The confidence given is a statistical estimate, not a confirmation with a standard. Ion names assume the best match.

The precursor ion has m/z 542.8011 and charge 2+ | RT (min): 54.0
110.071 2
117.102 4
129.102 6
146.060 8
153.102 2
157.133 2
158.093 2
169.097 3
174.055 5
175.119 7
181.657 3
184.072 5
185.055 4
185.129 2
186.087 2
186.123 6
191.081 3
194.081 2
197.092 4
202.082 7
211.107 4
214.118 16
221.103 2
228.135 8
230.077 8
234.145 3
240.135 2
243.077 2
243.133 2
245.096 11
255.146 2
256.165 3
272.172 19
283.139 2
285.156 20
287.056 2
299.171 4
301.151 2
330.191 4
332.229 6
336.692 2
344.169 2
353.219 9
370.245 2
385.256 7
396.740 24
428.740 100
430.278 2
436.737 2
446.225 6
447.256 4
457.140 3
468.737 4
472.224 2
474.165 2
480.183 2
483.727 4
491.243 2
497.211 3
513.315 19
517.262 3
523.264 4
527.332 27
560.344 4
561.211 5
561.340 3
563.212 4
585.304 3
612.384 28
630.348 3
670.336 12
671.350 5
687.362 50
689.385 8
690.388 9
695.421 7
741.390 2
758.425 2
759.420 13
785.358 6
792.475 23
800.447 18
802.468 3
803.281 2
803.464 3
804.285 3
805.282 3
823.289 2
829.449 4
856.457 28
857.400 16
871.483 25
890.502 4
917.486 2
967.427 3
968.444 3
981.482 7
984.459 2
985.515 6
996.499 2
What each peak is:
| m/z | ion |
|---|---|
| 175.119 | y1 +R |
| 430.278 | y4 +GVV |
| 527.332 | y5 +P |
| 687.362 | y6 +C[Carbamidomethyl] |
| 800.447 | y7 +I |
| 871.483 | y8 +A |
| 985.515 | y9 +N |
| 214.118 | b2 +VN |
| 285.156 | b3 +A |
| 158.093 | y1-NH3 |
| 670.336 | y6-NH3 |
| 197.092 | b2-NH3 |
| 186.123 | a2 |
| 256.165 | int. GVV |
| 299.171 | int. NAI |
| 353.219 | int. PGVV |
What it could be:
- VNAIC[Carbamidomethyl]PGVVR	almost certain
PTMs: carbamidomethylation on C5
Theoretical neutral mass: 1083.5859 Da
Matched intensity: 28%
Backbone bonds with an ion: 7 of 9
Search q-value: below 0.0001
Protein: Probable short-chain type dehydrogenase/reductase (fabG5, I6YEB6)
Taxon: Mycobacterium tuberculosis
Observed mass: 1083.588 Da
Another precursor seems to contribute: NDPM[Oxidation]VQIPR, 2+, precursor 543.27. Ions: b2 230.077, y2 272.172, y3 385.256, b4 474.165, y4 513.315, y5 612.384, y6 759.420

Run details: This sample is of Mycobacterium tuberculosis H37Rv origin. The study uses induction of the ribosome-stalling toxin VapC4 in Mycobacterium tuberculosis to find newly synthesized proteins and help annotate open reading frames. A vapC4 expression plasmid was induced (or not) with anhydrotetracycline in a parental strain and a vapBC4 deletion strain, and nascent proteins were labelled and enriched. Proteins were digested with trypsin. Data were collected on Orbitrap Eclipse.